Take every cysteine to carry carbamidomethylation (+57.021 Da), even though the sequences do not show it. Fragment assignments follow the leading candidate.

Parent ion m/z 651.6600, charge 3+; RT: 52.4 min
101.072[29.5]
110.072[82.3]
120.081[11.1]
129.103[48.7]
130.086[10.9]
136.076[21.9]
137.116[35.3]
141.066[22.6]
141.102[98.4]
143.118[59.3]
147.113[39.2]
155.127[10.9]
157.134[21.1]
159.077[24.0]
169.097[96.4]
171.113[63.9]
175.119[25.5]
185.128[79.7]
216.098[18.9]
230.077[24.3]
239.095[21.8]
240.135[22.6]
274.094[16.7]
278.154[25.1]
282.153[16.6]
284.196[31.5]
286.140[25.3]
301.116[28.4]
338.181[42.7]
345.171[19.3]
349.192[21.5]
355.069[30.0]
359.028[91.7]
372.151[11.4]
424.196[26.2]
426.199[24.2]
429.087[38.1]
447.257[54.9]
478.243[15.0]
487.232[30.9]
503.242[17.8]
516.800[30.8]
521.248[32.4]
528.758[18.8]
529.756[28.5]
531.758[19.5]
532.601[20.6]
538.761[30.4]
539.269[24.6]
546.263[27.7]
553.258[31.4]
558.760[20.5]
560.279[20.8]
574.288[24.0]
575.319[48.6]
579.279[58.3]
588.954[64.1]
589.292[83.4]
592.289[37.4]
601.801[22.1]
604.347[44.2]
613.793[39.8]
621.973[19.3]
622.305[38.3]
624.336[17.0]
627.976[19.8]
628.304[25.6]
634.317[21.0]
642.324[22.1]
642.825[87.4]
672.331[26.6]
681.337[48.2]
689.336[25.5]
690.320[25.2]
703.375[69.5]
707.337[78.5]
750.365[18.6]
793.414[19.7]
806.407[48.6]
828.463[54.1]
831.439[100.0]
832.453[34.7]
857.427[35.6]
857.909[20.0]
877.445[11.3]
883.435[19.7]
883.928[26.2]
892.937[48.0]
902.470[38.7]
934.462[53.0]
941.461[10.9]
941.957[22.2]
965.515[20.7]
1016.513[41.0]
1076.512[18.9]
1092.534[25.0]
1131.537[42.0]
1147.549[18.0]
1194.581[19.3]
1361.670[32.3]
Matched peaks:
  147.113 y_1
  278.154 y_2
  349.192 y_3
  579.279 y_5
  707.337 y_6
  806.407 y_7
  877.445 y_8
  934.462 y_9
  1092.534 y_11
  1361.670 y_14
  681.337 y_14++
  857.427 y_17++
  892.937 y_18++
  941.461 y_19++
  627.976 y_19+++
  169.097 b_2
  240.135 b_3
  592.289 b_6
  689.336 b_7
  345.171 b_7++
  1076.512 b_12
  538.761 b_12++
  1147.549 b_13
  129.103 y_1-H2O
  130.086 y_1-NH3
  690.320 y_6-NH3
  672.331 y_14-H2O++
  883.928 y_18-H2O++
  529.756 b_12-H2O++
  141.102 a_2
  216.098 internal-GTG
  424.196 internal-ASQH
  521.248 internal-PASQH
  101.072 immonium Q
  110.072 immonium H
  628.304 y_19+++ isotope
  941.957 y_19++ isotope
ID: APASQHPATGTGAVQTEAMK - high, 90%
Mods: none; Precursor mass error: +8.2 ppm; Protein: Caprin-1 (CAPRIN1, Q14444); Protein positions: 36-55; Organism: Homo sapiens; Measured neutral mass: 1951.958 Da; Order taken from the database: S4-H6, A8-T9, G10-T11, T16-E17

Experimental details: Sample origin: Homo sapiens. The peptide ions were fragmented by HCD.